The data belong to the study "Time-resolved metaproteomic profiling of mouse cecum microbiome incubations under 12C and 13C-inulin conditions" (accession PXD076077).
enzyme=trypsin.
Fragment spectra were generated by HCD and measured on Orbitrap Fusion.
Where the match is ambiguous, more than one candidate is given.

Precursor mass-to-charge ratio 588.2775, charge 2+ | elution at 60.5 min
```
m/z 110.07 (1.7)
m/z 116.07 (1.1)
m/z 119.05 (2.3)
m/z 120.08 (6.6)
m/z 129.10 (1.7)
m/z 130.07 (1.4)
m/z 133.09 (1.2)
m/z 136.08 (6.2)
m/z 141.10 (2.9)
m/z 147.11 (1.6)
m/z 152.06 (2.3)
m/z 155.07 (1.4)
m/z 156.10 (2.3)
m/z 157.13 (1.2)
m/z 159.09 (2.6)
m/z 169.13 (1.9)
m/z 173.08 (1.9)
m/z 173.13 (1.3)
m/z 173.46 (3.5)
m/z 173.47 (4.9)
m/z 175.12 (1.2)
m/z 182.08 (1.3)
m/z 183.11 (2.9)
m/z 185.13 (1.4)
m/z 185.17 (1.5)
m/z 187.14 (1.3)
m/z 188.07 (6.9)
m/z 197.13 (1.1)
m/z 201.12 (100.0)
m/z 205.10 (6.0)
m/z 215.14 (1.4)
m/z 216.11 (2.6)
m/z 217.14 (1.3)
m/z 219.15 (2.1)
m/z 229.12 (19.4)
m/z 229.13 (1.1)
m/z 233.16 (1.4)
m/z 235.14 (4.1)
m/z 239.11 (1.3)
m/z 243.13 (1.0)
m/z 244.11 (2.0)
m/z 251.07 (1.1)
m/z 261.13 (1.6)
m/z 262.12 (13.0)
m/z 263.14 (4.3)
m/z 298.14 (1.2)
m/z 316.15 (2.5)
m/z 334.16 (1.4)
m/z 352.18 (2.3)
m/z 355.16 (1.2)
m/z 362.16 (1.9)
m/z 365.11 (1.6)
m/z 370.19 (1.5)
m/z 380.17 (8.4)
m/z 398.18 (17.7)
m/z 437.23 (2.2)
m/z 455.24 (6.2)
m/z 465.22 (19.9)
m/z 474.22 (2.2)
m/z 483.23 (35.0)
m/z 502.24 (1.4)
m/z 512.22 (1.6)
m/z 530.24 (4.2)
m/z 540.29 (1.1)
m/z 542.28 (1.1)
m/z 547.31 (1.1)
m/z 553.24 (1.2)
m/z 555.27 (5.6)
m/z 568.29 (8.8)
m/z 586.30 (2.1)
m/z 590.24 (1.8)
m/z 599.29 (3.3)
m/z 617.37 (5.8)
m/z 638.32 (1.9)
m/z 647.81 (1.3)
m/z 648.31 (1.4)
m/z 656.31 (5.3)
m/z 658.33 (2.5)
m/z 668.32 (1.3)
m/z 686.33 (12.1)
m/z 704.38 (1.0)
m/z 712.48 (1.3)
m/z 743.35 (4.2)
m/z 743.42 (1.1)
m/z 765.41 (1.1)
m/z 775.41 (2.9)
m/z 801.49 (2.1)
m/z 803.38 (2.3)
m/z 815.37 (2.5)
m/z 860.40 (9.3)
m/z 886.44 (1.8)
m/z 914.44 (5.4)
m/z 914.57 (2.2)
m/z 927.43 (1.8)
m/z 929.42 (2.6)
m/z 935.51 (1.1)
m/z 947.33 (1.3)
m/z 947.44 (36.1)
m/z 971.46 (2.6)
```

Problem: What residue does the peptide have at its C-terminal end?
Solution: Tryptophan, i.e. W.

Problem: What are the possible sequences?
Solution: DISGFTHGVGW
Confidence: 99%

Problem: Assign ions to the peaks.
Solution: 110.07 = immonium H, 120.08 = immonium F, 159.09 = immonium W, 201.12 = a2, 205.10 = y1, 229.12 = b2, 239.11 = TH internal, 244.11 = y2-H2O, 262.12 = y2, 298.14 = b3-H2O, 316.15 = b3, 355.16 = b4-H2O, 474.22 = y9²⁺, 555.27 = y5, 656.31 = y6, 803.38 = y7, 815.37 = b8, 860.40 = y8, 886.44 = a9, 914.44 = b9, 929.42 = y9-H2O, 947.44 = y9, 971.46 = b10

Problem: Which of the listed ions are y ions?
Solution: y1, y2, y5, y6, y7, y8 and y9.

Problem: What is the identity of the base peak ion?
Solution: The identity of the m/z 201.12 peak is a2: the first 2 residues (DI), charge 1+, minus CO.

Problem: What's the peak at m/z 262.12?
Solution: mz=262.12; ion=y2; description=the last 2 residues (GW), charge 1+